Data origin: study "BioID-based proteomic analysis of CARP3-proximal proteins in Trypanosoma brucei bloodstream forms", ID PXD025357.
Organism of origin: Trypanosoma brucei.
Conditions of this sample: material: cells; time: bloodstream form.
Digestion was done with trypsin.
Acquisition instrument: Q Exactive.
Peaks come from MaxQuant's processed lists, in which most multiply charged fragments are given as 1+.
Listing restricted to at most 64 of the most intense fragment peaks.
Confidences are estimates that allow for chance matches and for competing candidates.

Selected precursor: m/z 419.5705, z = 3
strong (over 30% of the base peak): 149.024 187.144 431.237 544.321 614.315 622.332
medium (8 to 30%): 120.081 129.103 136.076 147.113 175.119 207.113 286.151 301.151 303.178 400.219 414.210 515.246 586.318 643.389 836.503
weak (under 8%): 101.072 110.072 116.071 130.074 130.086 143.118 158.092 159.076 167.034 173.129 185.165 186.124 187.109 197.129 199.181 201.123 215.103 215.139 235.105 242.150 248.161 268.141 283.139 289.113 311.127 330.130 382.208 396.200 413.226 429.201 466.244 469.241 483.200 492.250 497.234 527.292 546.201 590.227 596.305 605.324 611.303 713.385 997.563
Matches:
#1 GKDVDVVLQQR, very high
Modifications: none
Error: +1.0 ppm
Share of listed intensity explained: 51%
Cleavages seen: 9 of 10
Protein match: Nuclear migration protein nudC (Tb07.5F10.150, Q57UQ9)
Protein positions: 161-171
Taxon: Trypanosoma brucei
Order taken from the database: G1-K2
Fragment annotation: {"y4": 544.321, "y3": 431.237, "b6": 614.315, "y1": 175.119, "b5": 515.246, "y5": 643.389, "y2": 303.178, "b4": 400.219, "y3-NH3": 414.210, "a6": 586.318, "y2-NH3": 286.151, "b3": 301.151, "Imm-Q": 101.072, "b7": 713.385, "b5-H2O": 497.234, "y3-H2O": 413.226, "y1-NH3": 158.092, "y4-NH3": 527.292, "int DVD": 330.130, "b2": 186.124, "int DVDV": 429.201, "int DV-CO": 187.109, "b3-H2O": 283.139, "b6-H2O": 596.305, "int LQ": 242.150, "b4-H2O": 382.208, "int DV": 215.103}